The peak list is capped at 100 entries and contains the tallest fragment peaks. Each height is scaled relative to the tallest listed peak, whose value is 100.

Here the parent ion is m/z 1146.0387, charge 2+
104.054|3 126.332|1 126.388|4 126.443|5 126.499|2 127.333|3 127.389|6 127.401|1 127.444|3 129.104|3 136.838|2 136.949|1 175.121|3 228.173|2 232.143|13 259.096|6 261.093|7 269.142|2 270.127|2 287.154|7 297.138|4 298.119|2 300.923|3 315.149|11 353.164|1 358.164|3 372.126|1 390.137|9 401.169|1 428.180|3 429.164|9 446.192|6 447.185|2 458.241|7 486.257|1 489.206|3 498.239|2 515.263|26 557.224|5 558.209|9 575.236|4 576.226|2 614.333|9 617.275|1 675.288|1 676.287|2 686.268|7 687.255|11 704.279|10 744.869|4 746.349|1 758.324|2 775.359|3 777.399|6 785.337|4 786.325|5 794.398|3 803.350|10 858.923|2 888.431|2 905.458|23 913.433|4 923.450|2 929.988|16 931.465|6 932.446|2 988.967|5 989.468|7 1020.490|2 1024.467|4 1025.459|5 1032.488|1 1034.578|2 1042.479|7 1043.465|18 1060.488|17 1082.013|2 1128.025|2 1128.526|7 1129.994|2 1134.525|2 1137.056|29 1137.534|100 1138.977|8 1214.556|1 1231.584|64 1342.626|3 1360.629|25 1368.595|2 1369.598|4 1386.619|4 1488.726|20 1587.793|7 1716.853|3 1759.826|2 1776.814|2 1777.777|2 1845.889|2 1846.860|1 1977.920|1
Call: QWMEEVKEPNDQYVGPEGR (0.99)
Precursor mass error: +13.3 ppm; Bond coverage: 17 of 18; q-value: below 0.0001; Measured neutral mass: 2290.063 Da
Ions assigned:
104.054  immonium M
175.121  y1
228.173  internal VK
232.143  y2
259.096  internal EE
261.093  internal ME
287.154  a2
297.138  b2-H2O
298.119  b2-NH3
315.149  b2
358.164  internal EEV
372.126  internal MEE-H2O
390.137  internal MEE
428.180  b3-H2O
429.164  b3-NH3
446.192  b3
458.241  y4
489.206  internal MEEV
498.239  y5-NH3
515.263  y5
557.224  b4-H2O
558.209  b4-NH3
575.236  b4
614.333  y6
676.287  a5
686.268  b5-H2O
687.255  b5-NH3
704.279  b5
744.869  y13^2+
775.359  a6
777.399  y7
785.337  b6-H2O
786.325  b6-NH3
794.398  y14^2+
803.350  b6
858.923  y15^2+
888.431  y8-NH3
905.458  y8
913.433  b7-H2O
923.450  y16^2+
988.967  y17^2+
989.468  y17^2+ iso1
1020.490  y9
1032.488  a8
1042.479  b8-H2O
1043.465  b8-NH3
1060.488  b8
1082.013  y18^2+
1134.525  y10
1137.534  precursor-NH3^2+
1214.556  y11-NH3
1231.584  y11
1342.626  y12-H2O
1360.629  y12
1368.595  b11-H2O
1369.598  b11-NH3
1386.619  b11
1488.726  y13
1587.793  y14
1716.853  y15
1776.814  b14
1845.889  y16

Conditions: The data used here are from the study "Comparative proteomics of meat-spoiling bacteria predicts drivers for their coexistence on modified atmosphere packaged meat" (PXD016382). Experimental condition: material: bacterial cells; medium: meat simulation medium; time: exponential growth phase. Digestion was done with trypsin. Fragmentation by HCD; spectra measured on Q Exactive HF-X.